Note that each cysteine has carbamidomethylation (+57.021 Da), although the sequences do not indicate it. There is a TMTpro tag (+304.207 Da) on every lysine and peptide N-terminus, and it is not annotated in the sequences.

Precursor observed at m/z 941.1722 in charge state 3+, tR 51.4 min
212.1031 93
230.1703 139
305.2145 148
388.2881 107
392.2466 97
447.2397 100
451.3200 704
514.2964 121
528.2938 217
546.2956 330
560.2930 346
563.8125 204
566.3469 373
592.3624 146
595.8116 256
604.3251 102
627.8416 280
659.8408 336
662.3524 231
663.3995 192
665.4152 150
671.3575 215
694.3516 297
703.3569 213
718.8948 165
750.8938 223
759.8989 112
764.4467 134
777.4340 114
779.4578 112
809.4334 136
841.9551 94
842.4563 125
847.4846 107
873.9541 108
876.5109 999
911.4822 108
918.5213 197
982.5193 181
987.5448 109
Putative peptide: SSLATM[+15.9949]AHAQSLVEAQPNVDK
Reliability: 99%
Error: +0.4 ppm; Intensity explained: 70%; Bond coverage: 18 of 20; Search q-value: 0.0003; From protein: 2-oxoglutarate dehydrogenase complex component E1 (Ogdh, Q5XI78); Residues: 102-122; Taxon: Rattus norvegicus; Precursor neutral mass: 2820.495 Da; Order not shown by the fragments: S2-L3, A15-Q16
Marked peaks: 451.3200 -> y1, 566.3469 -> y2, 665.4152 -> y3, 779.4578 -> y4, 876.5109 -> y5, 392.2466 -> b1, 592.3624 -> b3, 663.3995 -> b4, 764.4467 -> b5, 911.4822 -> b6, 982.5193 -> b7, 560.2930 -> b8^2+, 595.8116 -> b9^2+, 659.8408 -> b10^2+, 703.3569 -> b11^2+, 759.8989 -> b12^2+, 809.4334 -> b13^2+, 873.9541 -> b14^2+, 987.5448 -> y6-NH3, 847.4846 -> b6-CH4SO, 918.5213 -> b7-CH4SO, 694.3516 -> b11-H2O^2+, 750.8938 -> b12-H2O^2+, 212.1031 -> int PN, 305.2145 -> whole tag

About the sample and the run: This sample is of Rattus norvegicus origin. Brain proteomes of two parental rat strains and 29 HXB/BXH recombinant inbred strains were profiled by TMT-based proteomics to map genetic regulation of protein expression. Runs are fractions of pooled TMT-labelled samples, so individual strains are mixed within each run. Recorded for this sample: material: whole brain. Enzymatic digestion was performed using trypsin. Instrument = Orbitrap Fusion; fragmentation = HCD.